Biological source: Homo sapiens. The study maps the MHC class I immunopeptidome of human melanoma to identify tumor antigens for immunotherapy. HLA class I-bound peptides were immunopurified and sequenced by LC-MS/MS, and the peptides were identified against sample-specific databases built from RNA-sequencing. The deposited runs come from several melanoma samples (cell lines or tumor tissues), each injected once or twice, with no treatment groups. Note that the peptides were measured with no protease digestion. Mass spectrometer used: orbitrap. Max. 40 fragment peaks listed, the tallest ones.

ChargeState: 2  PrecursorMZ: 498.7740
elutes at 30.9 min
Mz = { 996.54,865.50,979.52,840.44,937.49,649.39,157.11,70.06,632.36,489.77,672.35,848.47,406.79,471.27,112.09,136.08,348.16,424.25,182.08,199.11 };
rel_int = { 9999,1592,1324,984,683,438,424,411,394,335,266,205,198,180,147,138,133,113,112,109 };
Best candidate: RPAPARPTM, almost certain, 99%
Modified residues: none; Monoisotopic mass: 995.5335 Da; Mass error: -0.0 ppm; Bonds covered: 4 of 8; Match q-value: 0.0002; Measured neutral mass: 995.533 Da
Annotation: {"imm(P)": 70.06, "imm(R-NH3)": 112.09, "y_3": 348.16, "b_8^2+": 424.25, "parent-H2O^2+": 489.77, "b_6-NH3": 632.36, "b_6": 649.39, "y_6": 672.35, "y_8": 840.44, "parent": 996.54}